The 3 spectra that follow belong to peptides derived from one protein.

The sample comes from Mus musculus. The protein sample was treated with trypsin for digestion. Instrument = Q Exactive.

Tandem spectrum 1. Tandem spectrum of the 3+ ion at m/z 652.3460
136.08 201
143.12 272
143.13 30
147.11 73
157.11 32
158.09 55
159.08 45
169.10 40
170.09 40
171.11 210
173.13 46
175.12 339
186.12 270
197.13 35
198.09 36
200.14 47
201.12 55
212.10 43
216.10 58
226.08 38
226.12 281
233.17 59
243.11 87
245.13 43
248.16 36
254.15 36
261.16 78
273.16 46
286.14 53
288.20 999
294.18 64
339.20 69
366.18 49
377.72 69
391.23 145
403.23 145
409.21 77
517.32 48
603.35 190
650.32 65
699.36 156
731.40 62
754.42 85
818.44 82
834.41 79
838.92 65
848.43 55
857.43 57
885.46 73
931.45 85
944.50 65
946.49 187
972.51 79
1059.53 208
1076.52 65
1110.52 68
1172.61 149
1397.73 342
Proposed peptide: VADSGKPQLSSMTHIDIR
Confidence: 90%
Peak assignments:
143.12: a2
157.11: y1-H2O
158.09: y1-NH3
171.11: b2
173.13: int. LS-CO
175.12: y1
186.12: int. GK
201.12: int. LS
226.12: int. PQ
273.16: int. SGK
286.14: b3
288.20: y2
339.20: int. PQL
366.18: int. HID
377.72: y6++
403.23: y3
699.36: y12++
754.42: y6
834.41: b16++
885.46: y7
972.51: y8
1059.53: y9
1172.61: y10
1397.73: y12

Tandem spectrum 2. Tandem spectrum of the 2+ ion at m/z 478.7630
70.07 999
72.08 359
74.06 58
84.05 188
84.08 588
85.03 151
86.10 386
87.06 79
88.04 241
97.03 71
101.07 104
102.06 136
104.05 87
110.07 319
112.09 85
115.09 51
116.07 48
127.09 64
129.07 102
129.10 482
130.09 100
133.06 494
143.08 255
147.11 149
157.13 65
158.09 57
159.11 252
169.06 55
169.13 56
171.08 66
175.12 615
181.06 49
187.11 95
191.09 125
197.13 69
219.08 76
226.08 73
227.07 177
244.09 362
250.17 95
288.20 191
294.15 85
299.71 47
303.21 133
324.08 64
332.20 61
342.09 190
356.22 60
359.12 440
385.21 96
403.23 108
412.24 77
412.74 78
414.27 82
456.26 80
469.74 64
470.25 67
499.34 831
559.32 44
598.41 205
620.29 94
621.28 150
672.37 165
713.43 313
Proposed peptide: DQDVPVKR
Confidence: 99%
Peak assignments:
70.07: immonium P
72.08: immonium V
84.05: immonium Q-NH3
84.08: immonium K-NH3
88.04: a1
101.07: immonium Q
112.09: immonium R-NH3
158.09: y1-NH3
169.13: int. VP-CO
175.12: y1
197.13: int. VP
226.08: b2-H2O
227.07: b2-NH3
244.09: b2
250.17: y4++
299.71: y5++
303.21: y2
342.09: b3-NH3
359.12: b3
412.24: y7-H2O++
412.74: y7-NH3++
470.25: precursor-NH3++
499.34: y4
598.41: y5
713.43: y6

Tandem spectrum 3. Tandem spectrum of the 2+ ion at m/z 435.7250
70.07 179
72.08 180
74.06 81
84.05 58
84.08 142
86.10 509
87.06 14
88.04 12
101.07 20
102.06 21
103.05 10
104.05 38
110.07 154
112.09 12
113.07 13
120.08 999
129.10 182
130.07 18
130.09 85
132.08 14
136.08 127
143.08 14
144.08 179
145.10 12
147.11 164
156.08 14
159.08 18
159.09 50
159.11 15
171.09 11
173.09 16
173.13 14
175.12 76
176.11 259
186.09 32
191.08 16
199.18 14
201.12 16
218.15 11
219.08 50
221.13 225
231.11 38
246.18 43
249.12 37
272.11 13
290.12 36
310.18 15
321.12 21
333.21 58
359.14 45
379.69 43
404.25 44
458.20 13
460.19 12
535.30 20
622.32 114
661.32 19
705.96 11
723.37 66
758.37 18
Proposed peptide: FTSMASVK
Confidence: 99%
Peak assignments:
72.08: immonium V
74.06: immonium T
84.08: immonium K-NH3
104.05: immonium M
120.08: immonium F
129.10: y1-H2O
130.09: y1-NH3
147.11: y1
159.08: int. AS
191.08: int. SM-CO
219.08: int. SM
221.13: a2
231.11: b2-H2O
246.18: y2
249.12: b2
272.11: int. SMA-H2O
290.12: int. SMA
333.21: y3
404.25: y4
535.30: y5
622.32: y6
723.37: y7

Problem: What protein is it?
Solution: FAT atypical cadherin 1 (Fat1, A0A1L1SQU7).